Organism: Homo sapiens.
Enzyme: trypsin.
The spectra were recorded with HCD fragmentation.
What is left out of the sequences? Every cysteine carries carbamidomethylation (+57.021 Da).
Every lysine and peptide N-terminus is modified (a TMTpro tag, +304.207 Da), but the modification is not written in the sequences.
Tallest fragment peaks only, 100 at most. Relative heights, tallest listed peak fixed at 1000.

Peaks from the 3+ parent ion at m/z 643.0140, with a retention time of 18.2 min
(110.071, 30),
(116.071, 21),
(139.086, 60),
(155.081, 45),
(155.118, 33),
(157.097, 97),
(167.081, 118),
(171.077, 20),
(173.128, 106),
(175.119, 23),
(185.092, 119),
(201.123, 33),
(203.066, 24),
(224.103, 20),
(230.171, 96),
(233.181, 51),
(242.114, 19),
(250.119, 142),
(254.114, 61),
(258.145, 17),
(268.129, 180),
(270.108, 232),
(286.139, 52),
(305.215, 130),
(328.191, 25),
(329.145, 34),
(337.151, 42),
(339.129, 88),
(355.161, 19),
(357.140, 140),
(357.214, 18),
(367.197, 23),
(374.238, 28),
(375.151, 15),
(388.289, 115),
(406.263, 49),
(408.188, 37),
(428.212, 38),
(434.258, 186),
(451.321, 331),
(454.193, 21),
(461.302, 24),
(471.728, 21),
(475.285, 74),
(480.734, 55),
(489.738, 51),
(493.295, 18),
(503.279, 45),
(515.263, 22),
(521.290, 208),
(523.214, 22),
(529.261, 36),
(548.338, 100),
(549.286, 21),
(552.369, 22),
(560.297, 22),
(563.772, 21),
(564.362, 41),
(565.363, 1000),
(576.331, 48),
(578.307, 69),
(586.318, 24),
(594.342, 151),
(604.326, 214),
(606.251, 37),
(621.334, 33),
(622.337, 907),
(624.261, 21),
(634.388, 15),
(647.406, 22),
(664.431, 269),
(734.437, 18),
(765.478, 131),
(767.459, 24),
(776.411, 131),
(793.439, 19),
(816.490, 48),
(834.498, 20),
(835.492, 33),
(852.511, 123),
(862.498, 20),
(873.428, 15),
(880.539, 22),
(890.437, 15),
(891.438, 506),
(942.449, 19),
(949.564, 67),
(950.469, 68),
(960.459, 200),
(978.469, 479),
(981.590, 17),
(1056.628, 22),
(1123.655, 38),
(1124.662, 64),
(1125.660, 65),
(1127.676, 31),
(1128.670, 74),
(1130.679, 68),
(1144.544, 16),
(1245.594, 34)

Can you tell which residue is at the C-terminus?
Lysine, K.

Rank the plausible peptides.
ESTPGDSPSTVNK
Estimated probability: 99%
Could also be: n/a

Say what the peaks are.
451.321 (y1), 565.363 (y2), 664.431 (y3), 765.478 (y4), 852.511 (y5), 949.564 (y6), 475.285 (y6(2+)), 434.258 (b1), 521.290 (b2), 622.337 (b3), 776.411 (b5), 891.438 (b6), 978.469 (b7), 548.338 (y2-NH3), 647.406 (y3-NH3), 374.238 (y4-H2O(2+)), 834.498 (y5-H2O), 835.492 (y5-NH3), 503.279 (b2-H2O), 604.326 (b3-H2O), 873.428 (b6-H2O), 960.459 (b7-H2O), 1144.544 (b9-H2O), 1245.594 (b10-H2O), 406.263 (a1), 493.295 (a2), 594.342 (a3), 950.469 (a7), 155.081 (internal PG), 157.097 (internal SP-CO), 167.081 (internal SP-H2O), 173.128 (internal TV-CO), 185.092 (internal SP), 201.123 (internal TV), 203.066 (internal DS), 268.129 (internal STP-H2O), 270.108 (internal PGD), 286.139 (internal STP), 357.140 (internal PGDS), 454.193 (internal PGDSP), 305.215 (tag ion)

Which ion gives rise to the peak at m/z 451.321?
The ion y1 accounts for m/z 451.321: the last residue (K), charge 1+.

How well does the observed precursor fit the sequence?
Calc. m/z 643.0137, error +0.5 ppm.